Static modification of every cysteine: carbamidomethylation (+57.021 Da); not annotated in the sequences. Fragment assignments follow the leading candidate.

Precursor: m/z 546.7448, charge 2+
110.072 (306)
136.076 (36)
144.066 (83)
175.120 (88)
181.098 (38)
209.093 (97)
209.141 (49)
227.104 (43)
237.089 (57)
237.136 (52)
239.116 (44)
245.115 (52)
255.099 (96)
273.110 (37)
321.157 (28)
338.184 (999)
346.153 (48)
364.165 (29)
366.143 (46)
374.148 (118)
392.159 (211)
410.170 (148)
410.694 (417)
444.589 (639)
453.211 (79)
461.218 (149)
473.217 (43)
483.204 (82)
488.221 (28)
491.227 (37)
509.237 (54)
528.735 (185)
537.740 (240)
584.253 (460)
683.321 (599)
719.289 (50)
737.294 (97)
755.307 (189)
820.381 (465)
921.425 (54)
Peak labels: 175.120 = y1 +R, 338.184 = y2 +Y, 453.211 = y3 +D, 584.253 = y4 +M, 683.321 = y5 +V, 820.381 = y6 +H, 410.694 = y6(2+), 921.425 = y7 +T, 461.218 = y7(2+), 273.110 = b2 +[Acetyl]-ET, 410.170 = b3 +H, 509.237 = b4 +V, 755.307 = b6 +MD, 321.157 = y2-17, 255.099 = b2-18, 392.159 = b3-18, 491.227 = b4-18, 737.294 = b6-18, 144.066 = a1, 245.115 = a2, 537.740 = p-18(2+), 209.141 = HV-28 internal, 237.136 = HV internal, 239.116 = TH internal, 483.204 = HVMD internal, 110.072 = immonium H, 136.076 = immonium Y
Likeliest peptide: [Acetyl]-ETHVMDYR, probability 0.99
Molecular formula: C46H69N13O16S; Theoretical neutral mass: 1091.4706 Da; Error: +4.1 ppm; Backbone bonds with an ion: 7 of 7; Species: Homo sapiens

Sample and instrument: The sample analysed here came from Homo sapiens. Digest: trypsin. The data were collected using HCD fragmentation.